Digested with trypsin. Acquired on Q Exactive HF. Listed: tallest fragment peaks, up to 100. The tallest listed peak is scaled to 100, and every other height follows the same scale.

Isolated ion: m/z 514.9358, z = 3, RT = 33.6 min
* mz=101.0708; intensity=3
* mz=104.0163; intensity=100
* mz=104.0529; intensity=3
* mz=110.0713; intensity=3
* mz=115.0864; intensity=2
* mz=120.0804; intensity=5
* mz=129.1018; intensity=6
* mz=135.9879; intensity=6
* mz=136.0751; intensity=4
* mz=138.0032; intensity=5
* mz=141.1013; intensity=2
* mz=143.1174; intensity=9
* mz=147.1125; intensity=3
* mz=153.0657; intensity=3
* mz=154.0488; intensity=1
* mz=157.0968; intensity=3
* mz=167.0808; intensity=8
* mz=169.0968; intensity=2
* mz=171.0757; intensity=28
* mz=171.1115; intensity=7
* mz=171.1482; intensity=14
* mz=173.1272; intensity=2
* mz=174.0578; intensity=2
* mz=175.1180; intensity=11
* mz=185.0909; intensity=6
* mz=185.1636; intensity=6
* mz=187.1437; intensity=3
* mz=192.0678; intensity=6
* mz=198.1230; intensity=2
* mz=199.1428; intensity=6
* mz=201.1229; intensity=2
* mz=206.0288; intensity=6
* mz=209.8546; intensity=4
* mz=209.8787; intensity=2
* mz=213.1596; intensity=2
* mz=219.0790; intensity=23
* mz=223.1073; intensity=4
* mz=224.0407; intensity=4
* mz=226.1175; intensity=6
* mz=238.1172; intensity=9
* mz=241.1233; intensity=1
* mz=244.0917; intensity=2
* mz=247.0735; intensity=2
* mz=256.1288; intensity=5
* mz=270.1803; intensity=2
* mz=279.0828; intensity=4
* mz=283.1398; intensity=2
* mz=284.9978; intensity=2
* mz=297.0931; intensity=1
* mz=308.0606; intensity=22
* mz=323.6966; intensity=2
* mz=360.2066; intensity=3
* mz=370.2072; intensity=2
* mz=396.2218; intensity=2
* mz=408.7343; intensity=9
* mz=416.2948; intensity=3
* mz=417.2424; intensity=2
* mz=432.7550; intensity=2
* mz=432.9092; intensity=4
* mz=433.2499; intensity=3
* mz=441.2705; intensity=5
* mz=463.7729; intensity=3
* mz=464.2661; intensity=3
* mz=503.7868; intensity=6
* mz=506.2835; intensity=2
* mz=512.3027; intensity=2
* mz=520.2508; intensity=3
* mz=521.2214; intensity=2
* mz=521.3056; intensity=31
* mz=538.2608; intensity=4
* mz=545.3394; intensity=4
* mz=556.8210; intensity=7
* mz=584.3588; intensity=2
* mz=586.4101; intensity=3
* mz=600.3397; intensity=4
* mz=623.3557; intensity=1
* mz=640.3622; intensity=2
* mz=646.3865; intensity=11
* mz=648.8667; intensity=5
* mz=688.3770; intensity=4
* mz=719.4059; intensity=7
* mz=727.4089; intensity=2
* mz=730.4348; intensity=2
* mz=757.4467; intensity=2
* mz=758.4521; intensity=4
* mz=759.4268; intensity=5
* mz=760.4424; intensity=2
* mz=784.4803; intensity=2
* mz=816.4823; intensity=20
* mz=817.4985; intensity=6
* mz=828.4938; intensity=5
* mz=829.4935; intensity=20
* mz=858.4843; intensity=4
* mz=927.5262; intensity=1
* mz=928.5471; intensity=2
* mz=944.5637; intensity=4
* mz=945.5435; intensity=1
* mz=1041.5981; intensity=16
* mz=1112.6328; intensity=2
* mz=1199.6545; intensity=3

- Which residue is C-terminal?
  The residue is arginine (R).

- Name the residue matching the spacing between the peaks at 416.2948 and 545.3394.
  The residue mass of glutamate (E) is 129.0426, which matches the gap of 129.0446.

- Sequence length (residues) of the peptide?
  14 residues long.

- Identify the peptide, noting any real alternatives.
  DMPSAPQGLTELKR
ID confidence: 0.99
Close rivals: n/a

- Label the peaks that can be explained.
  [(101.0708, "Q immonium"), (104.0529, "M immonium"), (175.1180, "y1+"), (219.0790, "a2+"), (238.1172, "PSA-H2O internal"), (247.0735, "b2+"), (256.1288, "PSA internal"), (283.1398, "PQG internal"), (323.6966, "y5++"), (396.2218, "PQGL internal"), (416.2948, "y3+"), (432.9092, "y12+++"), (463.7729, "y8-H2O++"), (464.2661, "y8-NH3++"), (512.3027, "y9-H2O++"), (521.3056, "y9++"), (538.2608, "PSAPQG internal"), (545.3394, "y4+"), (556.8210, "y10++"), (600.3397, "y11++"), (640.3622, "y12-NH3++"), (646.3865, "y5+"), (648.8667, "y12++"), (816.4823, "y7+"), (927.5262, "y8-NH3+"), (944.5637, "y8+"), (1041.5981, "y9+"), (1112.6328, "y10+"), (1199.6545, "y11+")]